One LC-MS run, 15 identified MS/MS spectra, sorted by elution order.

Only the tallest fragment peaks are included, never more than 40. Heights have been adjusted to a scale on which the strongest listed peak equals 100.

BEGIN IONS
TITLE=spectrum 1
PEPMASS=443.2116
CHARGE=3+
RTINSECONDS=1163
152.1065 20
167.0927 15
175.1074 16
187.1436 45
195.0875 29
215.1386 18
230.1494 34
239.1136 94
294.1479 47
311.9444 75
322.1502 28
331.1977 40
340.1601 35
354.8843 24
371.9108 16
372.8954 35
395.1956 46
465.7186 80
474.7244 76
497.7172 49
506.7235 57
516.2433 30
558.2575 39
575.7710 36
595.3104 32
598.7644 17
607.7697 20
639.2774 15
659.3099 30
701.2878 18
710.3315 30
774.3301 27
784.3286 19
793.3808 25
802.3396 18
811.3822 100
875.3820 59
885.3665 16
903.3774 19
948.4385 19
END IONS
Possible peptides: {"LTTHTDTYTM[Oxidation]K": "99%"}
Mods: oxidation on M10 | Intensity explained: 61% | Backbone bonds with an ion: 9 of 10 | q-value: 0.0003 | Order not shown by the fragments: M10-K11
Identified fragments: 294.1479 [y2+], 395.1956 [y3+], 558.2575 [y4+], 659.3099 [y5+], 774.3301 [y6+], 875.3820 [y7+], 506.7235 [y8++], 607.7697 [y10++], 215.1386 [b2+], 230.1494 [y2-CH4SO+], 331.1977 [y3-CH4SO+], 595.3104 [y5-CH4SO+], 710.3315 [y6-CH4SO+], 811.3822 [y7-CH4SO+], 948.4385 [y8-CH4SO+], 474.7244 [y8-CH4SO++], 497.7172 [y8-H2O++], 575.7710 [y10-CH4SO++], 598.7644 [y10-H2O++], 187.1436 [a2+], 322.1502 [internal-TTH-H2O], 340.1601 [internal-TTH]

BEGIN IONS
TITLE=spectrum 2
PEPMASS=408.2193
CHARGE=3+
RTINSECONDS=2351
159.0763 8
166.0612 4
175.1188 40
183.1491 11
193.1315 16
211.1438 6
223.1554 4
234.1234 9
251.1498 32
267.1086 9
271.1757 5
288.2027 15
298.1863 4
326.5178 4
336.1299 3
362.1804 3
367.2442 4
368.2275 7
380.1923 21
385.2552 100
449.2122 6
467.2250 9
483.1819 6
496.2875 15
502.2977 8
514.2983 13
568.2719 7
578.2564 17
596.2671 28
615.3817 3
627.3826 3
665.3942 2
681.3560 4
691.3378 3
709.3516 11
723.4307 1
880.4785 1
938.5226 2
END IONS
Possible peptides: {"LHESELEPIR": "99%"}
Mods: none | Intensity explained: 89% | Backbone bonds with an ion: 8 of 9 | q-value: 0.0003 | Taxon: Salmo salar | Order not shown by the fragments: L1-H2
Identified fragments: 175.1188 [y1+], 288.2027 [y2+], 385.2552 [y3+], 193.1315 [y3++], 514.2983 [y4+], 627.3826 [y5+], 251.1498 [b2+], 380.1923 [b3+], 467.2250 [b4+], 596.2671 [b5+], 709.3516 [b6+], 271.1757 [y2-NH3+], 367.2442 [y3-H2O+], 368.2275 [y3-NH3+], 496.2875 [y4-H2O+], 362.1804 [b3-H2O+], 449.2122 [b4-H2O+], 578.2564 [b5-H2O+], 691.3378 [b6-H2O+], 223.1554 [a2+], 568.2719 [a5+], 681.3560 [a6+], 183.1491 [internal-PI-CO], 211.1438 [internal-PI], 267.1086 [internal-HE], 483.1819 [internal-HESE]

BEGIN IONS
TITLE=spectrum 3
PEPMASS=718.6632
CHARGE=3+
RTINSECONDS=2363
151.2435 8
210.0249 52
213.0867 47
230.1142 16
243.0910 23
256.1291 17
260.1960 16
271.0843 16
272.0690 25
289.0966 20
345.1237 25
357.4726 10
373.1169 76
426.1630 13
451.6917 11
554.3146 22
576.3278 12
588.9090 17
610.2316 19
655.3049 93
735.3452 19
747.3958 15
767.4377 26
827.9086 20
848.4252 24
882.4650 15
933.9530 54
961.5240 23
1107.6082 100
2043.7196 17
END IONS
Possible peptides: {"QC[Carbamidomethyl]PDC[Carbamidomethyl]PSAMPKDHQEILK": "90%"}
Mods: carbamidomethylation on C2 and carbamidomethylation on C5 | Intensity explained: 44% | Backbone bonds with an ion: 6 of 17 | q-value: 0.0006 | Taxon: Salmo salar | Order not shown by the fragments: Q1-C2, P3-C5, P6-M9, P10-K11, H13-I16, L17-K18
Identified fragments: 260.1960 [y2+], 767.4377 [y6+], 882.4650 [y7+], 1107.6082 [y9+], 554.3146 [y9++], 747.3958 [y13++], 289.0966 [b2+], 271.0843 [b2-H2O+], 272.0690 [b2-NH3+], 256.1291 [internal-PSA], 345.1237 [internal-C[Carbamidomethyl]PS], 373.1169 [internal-C[Carbamidomethyl]PD]

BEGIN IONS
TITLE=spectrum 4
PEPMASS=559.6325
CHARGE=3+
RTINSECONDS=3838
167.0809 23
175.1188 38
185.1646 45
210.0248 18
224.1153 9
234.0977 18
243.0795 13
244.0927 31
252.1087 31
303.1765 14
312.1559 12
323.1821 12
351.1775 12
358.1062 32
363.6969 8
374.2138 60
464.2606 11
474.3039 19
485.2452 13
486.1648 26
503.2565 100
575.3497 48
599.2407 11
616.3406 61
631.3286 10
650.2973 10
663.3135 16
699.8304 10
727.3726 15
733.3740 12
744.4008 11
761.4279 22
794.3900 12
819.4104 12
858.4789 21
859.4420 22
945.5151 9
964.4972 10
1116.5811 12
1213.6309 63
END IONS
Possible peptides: {"IVGGHPGNSPWTVSLR": "99%"}
Mods: none | Intensity explained: 38% | Backbone bonds with an ion: 8 of 15 | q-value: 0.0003 | Taxon: Salmo salar | Order not shown by the fragments: I1-H5, G7-N8, V13-L15
Identified fragments: 175.1188 [y1+], 474.3039 [y4+], 575.3497 [y5+], 761.4279 [y6+], 858.4789 [y7+], 945.5151 [y8+], 1116.5811 [y10+], 1213.6309 [y11+], 464.2606 [b5+], 819.4104 [b9+], 744.4008 [y6-NH3+], 185.1646 [a2+], 252.1087 [internal-GGH], 351.1775 [internal-VGGH]

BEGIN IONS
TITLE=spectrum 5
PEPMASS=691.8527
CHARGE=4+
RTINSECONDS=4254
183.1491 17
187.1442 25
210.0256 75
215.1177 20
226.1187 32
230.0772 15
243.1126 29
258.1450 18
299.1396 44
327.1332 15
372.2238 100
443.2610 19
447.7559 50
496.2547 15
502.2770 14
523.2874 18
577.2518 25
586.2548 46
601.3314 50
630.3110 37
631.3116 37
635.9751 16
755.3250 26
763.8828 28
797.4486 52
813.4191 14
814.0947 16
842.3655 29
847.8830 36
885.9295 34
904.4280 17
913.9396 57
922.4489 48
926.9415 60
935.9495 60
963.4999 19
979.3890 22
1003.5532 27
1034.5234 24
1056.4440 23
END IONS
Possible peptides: {"YYNVNMRDERPFIATPPVSAAPQK": "90%"}
Mods: none | Intensity explained: 38% | Backbone bonds with an ion: 6 of 23 | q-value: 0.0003 | Taxon: Salmo salar | Order not shown by the fragments: N3-T15, P17-V18, S19-A20, P22-K24
Identified fragments: 372.2238 [y3+], 443.2610 [y4+], 601.3314 [y6+], 797.4486 [y8+], 447.7559 [y9++], 813.4191 [y22+++], 327.1332 [b2+], 935.9495 [b15++], 258.1450 [y2-NH3+], 926.9415 [b15-H2O++], 299.1396 [a2+], 523.2874 [internal-PPVSAA]

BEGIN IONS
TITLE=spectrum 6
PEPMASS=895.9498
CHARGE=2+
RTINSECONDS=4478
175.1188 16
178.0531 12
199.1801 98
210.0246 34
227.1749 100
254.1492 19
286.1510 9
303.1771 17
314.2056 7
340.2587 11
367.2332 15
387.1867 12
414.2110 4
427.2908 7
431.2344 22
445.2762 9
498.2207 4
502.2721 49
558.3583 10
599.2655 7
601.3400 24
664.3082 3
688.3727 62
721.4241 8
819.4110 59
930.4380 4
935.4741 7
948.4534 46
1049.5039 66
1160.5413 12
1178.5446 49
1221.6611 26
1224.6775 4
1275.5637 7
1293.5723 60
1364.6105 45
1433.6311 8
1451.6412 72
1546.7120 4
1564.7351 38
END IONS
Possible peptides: {"IILSADETEMSVAQQR": "99%"}
Mods: none | Intensity explained: 85% | Backbone bonds with an ion: 14 of 15 | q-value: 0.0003 | Taxon: Salmo salar | Order not shown by the fragments: none
Identified fragments: 175.1188 [y1+], 303.1771 [y2+], 431.2344 [y3+], 502.2721 [y4+], 601.3400 [y5+], 688.3727 [y6+], 819.4110 [y7+], 948.4534 [y8+], 1049.5039 [y9+], 1178.5446 [y10+], 1293.5723 [y11+], 1364.6105 [y12+], 1451.6412 [y13+], 1564.7351 [y14+], 227.1749 [b2+], 340.2587 [b3+], 427.2908 [b4+], 286.1510 [y2-NH3+], 414.2110 [y3-NH3+], 930.4380 [y8-H2O+], 1160.5413 [y10-H2O+], 1275.5637 [y11-H2O+], 1433.6311 [y13-H2O+], 1546.7120 [y14-H2O+], 199.1801 [a2+], 314.2056 [internal-ILS], 387.1867 [internal-LSAD]

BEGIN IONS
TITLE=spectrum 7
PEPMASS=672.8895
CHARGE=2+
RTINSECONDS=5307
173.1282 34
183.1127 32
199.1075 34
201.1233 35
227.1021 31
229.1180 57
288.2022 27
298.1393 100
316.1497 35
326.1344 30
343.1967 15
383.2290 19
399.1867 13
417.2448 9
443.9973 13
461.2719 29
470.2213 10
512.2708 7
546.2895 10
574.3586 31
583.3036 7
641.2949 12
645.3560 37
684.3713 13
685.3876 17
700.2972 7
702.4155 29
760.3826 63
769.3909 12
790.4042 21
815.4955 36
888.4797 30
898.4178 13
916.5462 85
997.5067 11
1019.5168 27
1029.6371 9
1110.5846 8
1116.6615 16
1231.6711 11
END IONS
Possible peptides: {"LDSITLQINSLK": "99%"}
Mods: none | Intensity explained: 48% | Backbone bonds with an ion: 7 of 11 | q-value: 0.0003 | Taxon: Salmo salar | Order not shown by the fragments: L1-D2, N9-K12
Identified fragments: 461.2719 [y4+], 574.3586 [y5+], 702.4155 [y6+], 815.4955 [y7+], 916.5462 [y8+], 1029.6371 [y9+], 1116.6615 [y10+], 229.1180 [b2+], 316.1497 [b3+], 685.3876 [y6-NH3+], 343.1967 [y6-NH3++], 298.1393 [b3-H2O+], 512.2708 [b5-H2O+], 201.1233 [a2+]

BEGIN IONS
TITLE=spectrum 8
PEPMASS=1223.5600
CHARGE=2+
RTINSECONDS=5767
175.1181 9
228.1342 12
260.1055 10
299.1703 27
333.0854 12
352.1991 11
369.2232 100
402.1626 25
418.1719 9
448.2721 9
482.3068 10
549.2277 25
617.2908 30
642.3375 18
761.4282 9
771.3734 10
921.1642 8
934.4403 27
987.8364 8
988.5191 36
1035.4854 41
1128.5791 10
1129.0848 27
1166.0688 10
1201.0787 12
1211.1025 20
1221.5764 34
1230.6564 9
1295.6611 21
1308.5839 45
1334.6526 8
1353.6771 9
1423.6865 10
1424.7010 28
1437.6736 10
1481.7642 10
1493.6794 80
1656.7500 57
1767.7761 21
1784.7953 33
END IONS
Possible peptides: {"FTGNEIQYGQSWTYEC[Carbamidomethyl]LPPR": "99%"}
Mods: carbamidomethylation on C16 | Intensity explained: 56% | Backbone bonds with an ion: 12 of 19 | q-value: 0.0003 | Taxon: Salmo salar | Order not shown by the fragments: F1-E5, G9-S11
Identified fragments: 175.1181 [y1+], 369.2232 [y3+], 482.3068 [y4+], 642.3375 [y5+], 771.3734 [y6+], 934.4403 [y7+], 1035.4854 [y8+], 1221.5764 [y9+], 1493.6794 [y12+], 1656.7500 [y13+], 1784.7953 [y14+], 549.2277 [b5+], 352.1991 [y3-NH3+], 1767.7761 [y14-NH3+], 402.1626 [internal-TGNE]

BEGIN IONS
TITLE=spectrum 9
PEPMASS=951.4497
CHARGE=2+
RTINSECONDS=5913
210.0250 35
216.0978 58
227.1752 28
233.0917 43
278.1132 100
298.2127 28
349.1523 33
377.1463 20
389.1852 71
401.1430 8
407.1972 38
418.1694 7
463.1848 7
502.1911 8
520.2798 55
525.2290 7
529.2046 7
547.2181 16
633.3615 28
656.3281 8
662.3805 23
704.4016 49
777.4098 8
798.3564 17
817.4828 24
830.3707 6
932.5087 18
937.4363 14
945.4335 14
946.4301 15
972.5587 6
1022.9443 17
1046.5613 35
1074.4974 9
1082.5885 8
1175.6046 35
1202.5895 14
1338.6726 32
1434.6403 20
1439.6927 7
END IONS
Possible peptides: {"YNANTYENDIALIEMK": "99%"}
Mods: none | Intensity explained: 68% | Backbone bonds with an ion: 12 of 15 | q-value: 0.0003 | Taxon: Salmo salar | Order not shown by the fragments: Y1-N2, E14-K16
Identified fragments: 407.1972 [y3+], 520.2798 [y4+], 633.3615 [y5+], 704.4016 [y6+], 817.4828 [y7+], 932.5087 [y8+], 1046.5613 [y9+], 1175.6046 [y10+], 1338.6726 [y11+], 1439.6927 [y12+], 278.1132 [b2+], 349.1523 [b3+], 463.1848 [b4+], 389.1852 [y3-H2O+], 547.2181 [b5-NH3+], 216.0978 [internal-NT], 227.1752 [internal-LI], 298.2127 [internal-IAL]

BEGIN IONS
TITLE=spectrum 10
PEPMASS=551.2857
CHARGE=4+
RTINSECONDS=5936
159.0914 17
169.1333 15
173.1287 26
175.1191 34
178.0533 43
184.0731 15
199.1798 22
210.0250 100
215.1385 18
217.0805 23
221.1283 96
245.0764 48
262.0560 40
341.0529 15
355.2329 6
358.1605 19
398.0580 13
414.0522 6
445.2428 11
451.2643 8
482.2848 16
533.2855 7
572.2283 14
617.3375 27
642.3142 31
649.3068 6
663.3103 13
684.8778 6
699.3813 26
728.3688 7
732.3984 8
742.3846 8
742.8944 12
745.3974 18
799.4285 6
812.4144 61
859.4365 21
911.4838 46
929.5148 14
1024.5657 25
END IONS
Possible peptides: {"TFDEIIDESKIVGLC[Carbamidomethyl]GLHR": "90%"}
Mods: carbamidomethylation on C15 | Intensity explained: 36% | Backbone bonds with an ion: 8 of 18 | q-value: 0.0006 | Taxon: Salmo salar | Order not shown by the fragments: T1-I6, E8-K10, G13-L14, G16-H18
Identified fragments: 175.1191 [y1+], 482.2848 [y4+], 642.3142 [y5+], 812.4144 [y7+], 911.4838 [y8+], 1024.5657 [y9+], 684.8778 [y12++], 742.3846 [y13++], 221.1283 [a2+], 358.1605 [internal-DEI]

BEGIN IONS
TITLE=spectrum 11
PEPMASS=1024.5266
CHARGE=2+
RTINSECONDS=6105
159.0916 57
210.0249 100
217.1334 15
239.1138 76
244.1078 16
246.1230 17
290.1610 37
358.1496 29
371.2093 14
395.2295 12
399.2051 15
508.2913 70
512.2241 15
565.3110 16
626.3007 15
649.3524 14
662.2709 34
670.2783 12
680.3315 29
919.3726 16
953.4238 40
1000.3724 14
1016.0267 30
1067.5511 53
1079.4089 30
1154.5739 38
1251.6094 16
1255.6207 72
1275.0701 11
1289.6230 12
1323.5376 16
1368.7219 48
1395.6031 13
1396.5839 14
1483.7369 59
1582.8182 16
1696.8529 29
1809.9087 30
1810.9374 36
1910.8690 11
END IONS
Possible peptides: {"HTLNVDITSPTFVDVSFR": "99%"}
Mods: none | Intensity explained: 47% | Backbone bonds with an ion: 9 of 17 | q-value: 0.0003 | Taxon: Salmo salar | Order not shown by the fragments: H1-T2, P10-D14, V15-R18
Identified fragments: 508.2913 [y4+], 1067.5511 [y9+], 1154.5739 [y10+], 1255.6207 [y11+], 1368.7219 [y12+], 1483.7369 [y13+], 1582.8182 [y14+], 1696.8529 [y15+], 1809.9087 [y16+], 239.1138 [b2+], 565.3110 [b5+], 680.3315 [b6+], 1016.0267 [precursor-NH3++]

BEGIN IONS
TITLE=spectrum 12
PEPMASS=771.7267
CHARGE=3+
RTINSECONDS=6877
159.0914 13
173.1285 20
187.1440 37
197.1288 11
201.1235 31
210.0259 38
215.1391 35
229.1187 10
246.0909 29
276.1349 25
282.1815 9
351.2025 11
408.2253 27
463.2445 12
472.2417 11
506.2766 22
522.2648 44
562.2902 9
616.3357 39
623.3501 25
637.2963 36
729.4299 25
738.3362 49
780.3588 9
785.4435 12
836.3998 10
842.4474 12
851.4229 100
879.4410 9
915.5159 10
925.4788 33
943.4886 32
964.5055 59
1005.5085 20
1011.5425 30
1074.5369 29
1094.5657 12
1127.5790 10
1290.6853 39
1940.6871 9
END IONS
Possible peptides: {"TLMKPAEATMFQILTDNGGFK": "99%"}
Mods: none | Intensity explained: 57% | Backbone bonds with an ion: 12 of 20 | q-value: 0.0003 | Taxon: Salmo salar | Order not shown by the fragments: T1-L2, M3-A6, E7-A8, F11-Q12, G19-K21
Identified fragments: 351.2025 [y3+], 408.2253 [y4+], 522.2648 [y5+], 637.2963 [y6+], 738.3362 [y7+], 851.4229 [y8+], 964.5055 [y9+], 836.3998 [y15++], 215.1391 [b2+], 842.4474 [b8+], 943.4886 [b9+], 472.2417 [b9++], 1074.5369 [b10+], 197.1288 [b2-H2O+], 925.4788 [b9-H2O+], 463.2445 [b9-H2O++], 187.1440 [a2+], 276.1349 [internal-FQ]

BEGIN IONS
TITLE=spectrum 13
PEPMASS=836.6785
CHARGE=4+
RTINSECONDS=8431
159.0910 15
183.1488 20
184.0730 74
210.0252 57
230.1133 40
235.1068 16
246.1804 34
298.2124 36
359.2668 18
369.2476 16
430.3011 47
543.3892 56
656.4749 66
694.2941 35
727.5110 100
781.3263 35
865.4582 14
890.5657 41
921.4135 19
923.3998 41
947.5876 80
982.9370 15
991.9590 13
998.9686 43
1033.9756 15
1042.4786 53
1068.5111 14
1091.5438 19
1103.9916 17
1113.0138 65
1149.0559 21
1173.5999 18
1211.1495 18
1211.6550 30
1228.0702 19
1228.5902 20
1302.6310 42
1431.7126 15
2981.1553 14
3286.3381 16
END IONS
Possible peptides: {"AASPDGTHWPDSENRLFTLEATGYALLALVK": "90%"}
Mods: none | Intensity explained: 62% | Backbone bonds with an ion: 13 of 30 | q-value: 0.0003 | Taxon: Salmo salar | Order not shown by the fragments: A2-S3, P4-W9, P10-T18, L19-E20, A21-T22, V30-K31
Identified fragments: 246.1804 [y2+], 359.2668 [y3+], 430.3011 [y4+], 543.3892 [y5+], 656.4749 [y6+], 727.5110 [y7+], 890.5657 [y8+], 947.5876 [y9+], 1211.1495 [y22++], 1091.5438 [y30+++], 230.1133 [b3+], 923.3998 [b9+], 991.9590 [b18++], 1113.0138 [b20++], 982.9370 [b18-H2O++], 1103.9916 [b20-H2O++], 235.1068 [internal-YA], 298.2124 [internal-ALL], 369.2476 [internal-ALLA], 694.2941 [internal-PDGTHW], 159.0910 [immonium W], 1211.6550 [y22++ iso1]

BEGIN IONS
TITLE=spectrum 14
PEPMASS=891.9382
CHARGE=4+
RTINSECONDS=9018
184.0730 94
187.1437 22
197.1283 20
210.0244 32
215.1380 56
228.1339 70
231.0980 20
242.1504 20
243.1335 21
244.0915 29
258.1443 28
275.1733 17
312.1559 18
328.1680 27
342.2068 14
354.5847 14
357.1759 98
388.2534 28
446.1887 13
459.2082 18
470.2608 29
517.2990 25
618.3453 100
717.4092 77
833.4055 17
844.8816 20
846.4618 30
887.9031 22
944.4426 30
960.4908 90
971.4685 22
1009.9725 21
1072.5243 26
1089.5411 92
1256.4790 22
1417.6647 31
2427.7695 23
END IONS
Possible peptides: {"INELEGNSEGSDDSKIVVMMITLENEVTELQK": "90%"}
Mods: none | Intensity explained: 71% | Backbone bonds with an ion: 12 of 31 | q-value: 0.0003 | Taxon: Salmo salar | Order not shown by the fragments: I1-N2, E5-I16, V17-L23, Q31-K32
Identified fragments: 275.1733 [y2+], 388.2534 [y3+], 517.2990 [y4+], 618.3453 [y5+], 717.4092 [y6+], 846.4618 [y7+], 960.4908 [y8+], 1089.5411 [y9+], 228.1339 [b2+], 357.1759 [b3+], 470.2608 [b4+], 844.8816 [b16++], 258.1443 [y2-NH3+], 1072.5243 [y9-NH3+], 187.1437 [internal-IT-CO], 197.1283 [internal-IT-H2O], 215.1380 [internal-IT], 231.0980 [internal-TE], 242.1504 [internal-LQ], 243.1335 [internal-EL], 244.0915 [internal-NE], 446.1887 [internal-DDSK], 459.2082 [internal-EVTE]

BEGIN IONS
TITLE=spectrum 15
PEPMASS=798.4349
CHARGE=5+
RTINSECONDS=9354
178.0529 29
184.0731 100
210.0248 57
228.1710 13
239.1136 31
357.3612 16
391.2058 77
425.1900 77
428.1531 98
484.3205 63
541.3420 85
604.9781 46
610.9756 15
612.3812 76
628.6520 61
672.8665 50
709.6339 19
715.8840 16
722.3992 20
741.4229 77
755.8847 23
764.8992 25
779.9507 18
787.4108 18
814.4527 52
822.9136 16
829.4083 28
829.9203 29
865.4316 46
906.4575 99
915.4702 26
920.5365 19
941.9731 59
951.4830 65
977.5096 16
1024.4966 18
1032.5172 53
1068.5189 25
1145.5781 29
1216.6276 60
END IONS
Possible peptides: {"THWPVSENHLLTLEATAYALLALVKAGAFEEAGPIVR": "90%"}
Mods: none | Intensity explained: 54% | Backbone bonds with an ion: 15 of 36 | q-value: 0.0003 | Taxon: Salmo salar | Order not shown by the fragments: T1-H2, P4-L13, A15-T16, A17-Y18, A19-L21, A22-L23, G27-E30, P34-R37
Identified fragments: 484.3205 [y4+], 541.3420 [y5+], 612.3812 [y6+], 741.4229 [y7+], 1145.5781 [y11+], 1216.6276 [y12+], 672.8665 [y13++], 722.3992 [y14++], 814.4527 [y16++], 239.1136 [b2+], 425.1900 [b3+], 764.8992 [b13++], 829.4083 [b14++], 915.4702 [b16++], 1032.5172 [b18++], 755.8847 [b13-H2O++], 906.4575 [b16-H2O++], 941.9731 [b17-H2O++], 228.1710 [internal-VK]

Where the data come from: Organism(s): Salmo salar. The sample: material: blood plasma. Digest: trypsin. Tandem mass spectra were obtained on Q Exactive.